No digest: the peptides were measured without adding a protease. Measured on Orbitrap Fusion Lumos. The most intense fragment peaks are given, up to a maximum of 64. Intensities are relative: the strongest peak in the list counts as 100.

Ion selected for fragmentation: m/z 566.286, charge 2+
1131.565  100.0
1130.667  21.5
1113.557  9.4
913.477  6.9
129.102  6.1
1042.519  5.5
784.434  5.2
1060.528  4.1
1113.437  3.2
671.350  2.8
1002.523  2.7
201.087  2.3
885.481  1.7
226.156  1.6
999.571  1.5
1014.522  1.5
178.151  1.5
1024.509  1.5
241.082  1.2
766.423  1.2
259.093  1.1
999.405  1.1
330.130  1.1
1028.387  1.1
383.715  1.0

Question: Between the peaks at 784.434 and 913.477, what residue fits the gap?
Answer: Measured gap 129.043 versus residue mass 129.043: a match to glutamate (E).

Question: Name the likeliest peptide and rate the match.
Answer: EERQKIEEA [99%]

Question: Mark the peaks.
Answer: {"1131.57": "parent+", "913.48": "b7+", "1042.52": "b8+", "784.43": "b6+", "671.35": "b5+", "1002.52": "y8+", "201.09": "y2-H2O+", "885.48": "a7+", "1014.52": "a8+", "1024.51": "b8-H2O+", "241.08": "b2-H2O+", "766.42": "b6-H2O+", "259.09": "b2+", "330.13": "y3-H2O+", "383.72": "b6-H2O++"}